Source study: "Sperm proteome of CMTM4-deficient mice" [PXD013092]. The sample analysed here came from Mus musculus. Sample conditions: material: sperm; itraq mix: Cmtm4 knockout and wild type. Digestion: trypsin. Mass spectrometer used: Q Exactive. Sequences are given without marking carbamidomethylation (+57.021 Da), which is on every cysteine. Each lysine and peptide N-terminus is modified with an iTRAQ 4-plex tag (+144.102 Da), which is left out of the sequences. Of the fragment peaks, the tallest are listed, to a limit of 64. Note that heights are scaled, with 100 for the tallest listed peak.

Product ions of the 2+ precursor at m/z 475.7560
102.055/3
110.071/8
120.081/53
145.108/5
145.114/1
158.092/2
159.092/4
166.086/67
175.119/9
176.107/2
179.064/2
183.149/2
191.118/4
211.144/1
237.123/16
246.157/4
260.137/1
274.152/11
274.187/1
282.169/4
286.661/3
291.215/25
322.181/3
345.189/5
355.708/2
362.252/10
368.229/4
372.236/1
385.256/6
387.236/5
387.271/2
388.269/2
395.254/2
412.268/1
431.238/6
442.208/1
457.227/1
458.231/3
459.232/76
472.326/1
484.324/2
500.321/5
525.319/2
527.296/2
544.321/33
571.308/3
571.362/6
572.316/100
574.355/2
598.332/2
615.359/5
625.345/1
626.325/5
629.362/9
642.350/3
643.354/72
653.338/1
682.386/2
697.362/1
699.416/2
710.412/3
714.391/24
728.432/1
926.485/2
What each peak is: 166.086: y1 +F | 237.123: y2 +A | 274.152: b1 +E | 345.189: b2 +A | 459.232: b3 +N | 572.316: b4 +L | 643.354: b5 +A | 714.391: b6 +A | 442.208: b3-NH3 | 625.345: b5-H2O | 626.325: b5-NH3 | 697.362: b6-NH3 | 246.157: a1 | 431.238: a3 | 544.321: a4 | 615.359: a5 | 102.055: imm E | 120.081: imm F | 145.108: intact tag
Call: EANLAAAF, almost certain
Modifications: only the fixed ones | Elemental formula: C40[13C]3H67N10[15N]O13 | Calculated mass: 949.4991 Da | Bond coverage: 7 of 7 | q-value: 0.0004 | Organism: Mus musculus | Cleavage: one end was not made by the enzyme